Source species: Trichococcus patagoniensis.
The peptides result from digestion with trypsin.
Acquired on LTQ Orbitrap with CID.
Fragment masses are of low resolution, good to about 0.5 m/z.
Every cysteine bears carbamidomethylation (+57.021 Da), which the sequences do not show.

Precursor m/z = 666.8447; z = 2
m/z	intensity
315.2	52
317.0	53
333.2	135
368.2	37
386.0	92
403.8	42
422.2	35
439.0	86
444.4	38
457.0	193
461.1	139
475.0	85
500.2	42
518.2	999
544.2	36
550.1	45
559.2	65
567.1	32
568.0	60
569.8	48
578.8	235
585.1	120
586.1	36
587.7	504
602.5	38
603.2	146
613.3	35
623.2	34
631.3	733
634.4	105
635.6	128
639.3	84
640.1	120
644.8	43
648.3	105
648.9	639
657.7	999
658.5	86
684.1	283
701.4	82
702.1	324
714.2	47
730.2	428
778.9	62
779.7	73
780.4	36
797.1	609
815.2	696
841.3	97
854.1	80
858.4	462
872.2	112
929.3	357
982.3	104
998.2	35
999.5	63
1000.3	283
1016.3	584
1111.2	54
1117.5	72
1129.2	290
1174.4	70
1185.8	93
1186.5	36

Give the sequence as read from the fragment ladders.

The precursor ion at m/z 666.8447 carries charge 2+, so its neutral mass is 1331.675 Da.

Here is the y series, read from the C-terminus and starting from water plus a proton (19.018):
y? 333.2: +314.2 = possibly K/Q + W (order not shown)
y? 461.1: +127.9 = K/Q
y? 518.2: +57.1 = G
y? 631.3: +113.1 = L/I
y? 730.2: +98.9 = V
y? 858.4: +128.2 = K/Q
y? 929.3: +70.9 = A
y? 1016.3: +87.0 = S
y? 1117.5: +101.2 = T
y? 1174.4: +56.9 = G
The last y ion falls 158.3 short of MH+, which corresponds to possibly A + S, or G + T (order not shown)

b ions read from the N-terminal end; the starting point is a proton (1.007):
b? 317.0: +316.0 = possibly C(+57.02) + R (order not shown)
b? 475.0: +158.0 = possibly A + S, or G + T (order not shown)
b? 603.2: +128.2 = K/Q
b? 702.1: +98.9 = V
b? 815.2: +113.1 = L/I
b? 872.2: +57.0 = G
b? 1000.3: +128.1 = K/Q
b? 1129.2: +128.9 = E
b? 1186.5: +57.3 = G
(MH+ - H2O) less the final b ion: 128.2 = K/Q

So far the sequence reads <158.3>GTSA(K/Q)VLG(K/Q)EG(K/Q), with masses in place of the unread parts. L stands for leucine or isoleucine, which have the same mass.

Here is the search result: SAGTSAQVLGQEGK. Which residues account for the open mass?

158.3: SA, 158.069 by calculation
The peptide's calculated mass is 1331.668 Da.

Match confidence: 99%
Matched peaks: 657.7 -> p-H2O 2+; 518.2 -> y_5; 631.3 -> y_6; 815.2 -> b_9; 797.1 -> b_9-H2O; 1016.3 -> y_10; 587.7 -> y_12 2+; 858.4 -> y_8; 730.2 -> y_7; 929.3 -> y_9; 702.1 -> b_8; 1129.2 -> b_12; 684.1 -> b_8-H2O; 1000.3 -> b_11; 578.8 -> y_12-H2O 2+; 457.0 -> b_6-H2O; 603.2 -> b_7; 461.1 -> y_4; 333.2 -> y_3; 585.1 -> b_7-H2O; 872.2 -> b_10; 982.3 -> b_11-H2O; 841.3 -> y_8-NH3; 386.0 -> b_5-H2O; 475.0 -> b_6; 1117.5 -> y_11; 1174.4 -> y_12; 559.2 -> y_11 2+; 1111.2 -> b_12-H2O; 317.0 -> b_4; 1186.5 -> b_13; 613.3 -> y_6-H2O; 623.2 -> y_13 2+